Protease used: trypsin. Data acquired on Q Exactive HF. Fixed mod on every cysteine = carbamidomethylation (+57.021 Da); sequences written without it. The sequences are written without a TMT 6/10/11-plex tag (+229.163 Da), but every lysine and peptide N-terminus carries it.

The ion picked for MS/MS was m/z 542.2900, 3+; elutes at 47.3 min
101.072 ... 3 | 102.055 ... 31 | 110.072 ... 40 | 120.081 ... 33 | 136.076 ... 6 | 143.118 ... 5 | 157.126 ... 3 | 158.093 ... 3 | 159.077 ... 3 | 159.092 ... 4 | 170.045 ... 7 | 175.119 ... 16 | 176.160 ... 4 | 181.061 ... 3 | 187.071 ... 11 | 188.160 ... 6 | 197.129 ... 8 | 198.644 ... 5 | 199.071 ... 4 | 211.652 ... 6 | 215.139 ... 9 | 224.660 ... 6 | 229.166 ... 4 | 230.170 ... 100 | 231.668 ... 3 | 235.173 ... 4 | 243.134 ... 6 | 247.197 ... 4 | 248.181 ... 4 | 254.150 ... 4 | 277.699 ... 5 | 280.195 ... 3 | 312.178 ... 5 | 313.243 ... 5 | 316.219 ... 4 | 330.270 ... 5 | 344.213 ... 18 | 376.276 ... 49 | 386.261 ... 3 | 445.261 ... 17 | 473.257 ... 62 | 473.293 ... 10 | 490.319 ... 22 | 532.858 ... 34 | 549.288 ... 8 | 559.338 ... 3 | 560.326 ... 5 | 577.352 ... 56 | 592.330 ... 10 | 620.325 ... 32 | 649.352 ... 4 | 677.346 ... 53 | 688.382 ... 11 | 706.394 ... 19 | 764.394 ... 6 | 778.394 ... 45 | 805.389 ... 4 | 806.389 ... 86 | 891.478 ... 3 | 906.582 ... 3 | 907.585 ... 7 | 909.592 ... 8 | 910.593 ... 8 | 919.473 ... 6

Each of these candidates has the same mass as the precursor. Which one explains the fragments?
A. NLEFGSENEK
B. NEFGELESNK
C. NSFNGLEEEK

Answer: B (NEFGELESNK).

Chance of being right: 90%
Assignments:
376.276,y1+
490.319,y2+
577.352,y3+
706.394,y4+
344.213,b1+
473.257,b2+
620.325,b3+
677.346,b4+
806.389,b5+
919.473,b6+
473.293,y2-NH3+
559.338,y3-H2O+
560.326,y3-NH3+
688.382,y4-H2O+
316.219,a1+
445.261,a2+
592.330,a3+
649.352,a4+
778.394,a5+
891.478,a6+
159.077,int. GE-CO
187.071,int. GE
215.139,int. EL-CO
243.134,int. EL
102.055,imm(E)
120.081,imm(F)
230.170,whole tag